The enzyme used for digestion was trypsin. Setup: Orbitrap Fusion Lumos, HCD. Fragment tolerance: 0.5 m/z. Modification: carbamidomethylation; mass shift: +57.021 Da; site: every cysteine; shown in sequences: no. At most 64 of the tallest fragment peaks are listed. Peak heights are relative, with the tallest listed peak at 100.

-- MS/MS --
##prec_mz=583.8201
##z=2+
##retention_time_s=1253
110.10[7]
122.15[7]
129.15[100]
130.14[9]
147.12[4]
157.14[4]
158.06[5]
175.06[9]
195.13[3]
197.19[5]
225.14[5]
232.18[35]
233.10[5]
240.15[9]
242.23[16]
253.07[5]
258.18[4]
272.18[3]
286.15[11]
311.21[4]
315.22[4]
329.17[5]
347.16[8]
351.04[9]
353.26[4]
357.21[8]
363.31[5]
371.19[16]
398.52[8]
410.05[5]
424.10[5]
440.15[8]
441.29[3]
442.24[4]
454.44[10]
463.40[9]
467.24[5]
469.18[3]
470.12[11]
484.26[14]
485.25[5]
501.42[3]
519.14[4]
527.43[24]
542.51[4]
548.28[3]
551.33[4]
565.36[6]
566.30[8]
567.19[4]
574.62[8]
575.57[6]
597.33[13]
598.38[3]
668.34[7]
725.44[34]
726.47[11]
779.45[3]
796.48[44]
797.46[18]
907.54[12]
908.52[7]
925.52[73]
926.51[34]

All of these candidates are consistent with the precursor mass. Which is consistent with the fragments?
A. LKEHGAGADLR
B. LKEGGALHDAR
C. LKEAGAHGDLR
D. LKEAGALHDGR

Option D, LKEAGALHDGR.

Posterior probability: 99%
What each peak is:
y9+: 925.52
y8+: 796.48
y2+: 232.18
y9+ isotope: 926.51
y7+: 725.44
y10++: 527.43
y8+ isotope: 797.46
b3+: 371.19
b2+: 242.23
y4+: 484.26
y5+: 597.33
a9+ or y9-H2O+: 907.54
y7+ isotope: 726.47
y9-H2O++: 454.44
y9++: 463.40
y1+: 175.06
y3+: 347.16
y6+: 668.34
imm. H: 110.10
b2-NH3+: 225.14
y4-NH3+: 467.24
y4+ isotope: 485.25
y1-NH3+: 158.06
y7++: 363.31
y3-H2O+: 329.17
b3-H2O+: 353.26
b4+: 442.24
y1-H2O+: 157.14
y5+ isotope: 598.38
y8-NH3+: 779.45